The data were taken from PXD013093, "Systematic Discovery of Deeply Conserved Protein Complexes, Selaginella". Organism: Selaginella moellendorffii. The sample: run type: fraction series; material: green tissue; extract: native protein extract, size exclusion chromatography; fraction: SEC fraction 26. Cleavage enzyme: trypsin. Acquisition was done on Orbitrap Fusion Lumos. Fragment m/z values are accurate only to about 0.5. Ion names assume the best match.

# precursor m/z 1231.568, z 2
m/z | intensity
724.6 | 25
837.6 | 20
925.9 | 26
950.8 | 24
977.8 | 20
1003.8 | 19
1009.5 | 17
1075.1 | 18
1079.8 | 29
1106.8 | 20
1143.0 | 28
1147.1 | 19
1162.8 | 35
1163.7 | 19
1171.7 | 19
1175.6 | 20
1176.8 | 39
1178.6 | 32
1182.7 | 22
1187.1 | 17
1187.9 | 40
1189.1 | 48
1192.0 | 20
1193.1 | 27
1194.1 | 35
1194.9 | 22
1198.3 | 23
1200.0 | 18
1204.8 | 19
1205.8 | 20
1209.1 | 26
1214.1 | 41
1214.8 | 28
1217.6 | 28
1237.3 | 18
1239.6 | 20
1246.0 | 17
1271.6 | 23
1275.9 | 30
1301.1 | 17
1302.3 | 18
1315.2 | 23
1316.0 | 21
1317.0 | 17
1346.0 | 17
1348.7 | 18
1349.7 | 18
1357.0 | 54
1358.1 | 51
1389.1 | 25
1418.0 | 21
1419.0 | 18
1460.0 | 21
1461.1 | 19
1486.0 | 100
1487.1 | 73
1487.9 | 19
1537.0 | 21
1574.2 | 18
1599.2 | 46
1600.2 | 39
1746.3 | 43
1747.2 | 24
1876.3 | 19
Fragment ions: 724.6 -> y6, 837.6 -> y7 +L, 950.8 -> y8 +L, 1079.8 -> y9 +E, 1357.0 -> y11 +NY, 1486.0 -> y12 +E, 1599.2 -> y13 +I, 1746.3 -> y14 +F, 977.8 -> b9, 1106.8 -> b10 +E, 1358.1 -> y11 isotope, 1487.1 -> y12 isotope, 1600.2 -> y13 isotope, 1747.2 -> y14 isotope
Assignment: GDATNEEFIENYELLEEAFTK [90%]
Chemical formula: C109H160N24O41
Intensity explained: 33%
Bond coverage: 8 of 20
Organism: Selaginella moellendorffii